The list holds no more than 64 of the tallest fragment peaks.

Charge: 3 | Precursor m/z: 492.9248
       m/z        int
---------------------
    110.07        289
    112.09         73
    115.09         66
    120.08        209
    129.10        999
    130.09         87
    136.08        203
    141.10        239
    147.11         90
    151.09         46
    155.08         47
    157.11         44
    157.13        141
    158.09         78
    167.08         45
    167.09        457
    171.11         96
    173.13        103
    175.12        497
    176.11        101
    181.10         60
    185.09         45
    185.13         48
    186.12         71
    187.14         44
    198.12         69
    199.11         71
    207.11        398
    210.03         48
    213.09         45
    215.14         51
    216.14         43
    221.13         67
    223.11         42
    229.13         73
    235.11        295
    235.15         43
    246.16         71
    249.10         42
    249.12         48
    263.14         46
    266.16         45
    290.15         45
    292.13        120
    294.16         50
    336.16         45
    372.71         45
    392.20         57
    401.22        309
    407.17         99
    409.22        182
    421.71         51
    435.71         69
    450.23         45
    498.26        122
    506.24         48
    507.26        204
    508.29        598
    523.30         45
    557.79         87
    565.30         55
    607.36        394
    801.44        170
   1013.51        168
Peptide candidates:
1) KSFTPDH[+57.0215]VVYAR | 0.90
Mods: carbamidomethylation on H7; Formula: C67H101N19O19; Calculated mass: 1475.7521 Da; Precursor mass error: +0.3 ppm; Share of listed intensity explained: 62%; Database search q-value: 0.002; Source protein: Caveolae-associated protein 1 (CAVIN1, Q6NZI2); Protein positions: 299-310; Precursor neutral mass: 1475.753 Da; Residues the ladder does not order: K1-S2, P5-D6
Fragment ions:
110.07  immonium H
112.09  immonium R-NH3
120.08  immonium F
136.08  immonium Y
157.11  y1-H2O
158.09  y1-NH3
175.12  y1
185.09  PD-CO internal
198.12  b2-H2O
199.11  b2-NH3
207.11  SF-CO internal
213.09  PD internal
216.14  b2
221.13  FT-CO internal
229.13  y2-NH3
235.11  SF internal
235.15  VY-CO internal
246.16  y2
249.12  FT internal
263.14  VY internal
266.16  H[+57.0215]V-CO internal
294.16  H[+57.0215]V internal
336.16  SFT internal
392.20  y3-NH3
401.22  y6²⁺
407.17  PDH[+57.0215] internal
409.22  y3
435.71  b7²⁺
450.23  y7-NH3²⁺
498.26  y8-H2O²⁺
506.24  PDH[+57.0215]V internal
507.26  y8²⁺
508.29  y4
557.79  y9²⁺
607.36  y5
801.44  y6
1013.51  y8

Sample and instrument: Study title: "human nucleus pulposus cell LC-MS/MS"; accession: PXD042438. Organism: Homo sapiens. Recorded for this sample: material: nucleus pulposus cells; extract: co-immunoprecipitate, SDS-PAGE in-gel digest. Cleavage enzyme: trypsin. Spectra were acquired by HCD fragmentation; the instrument was Q Exactive.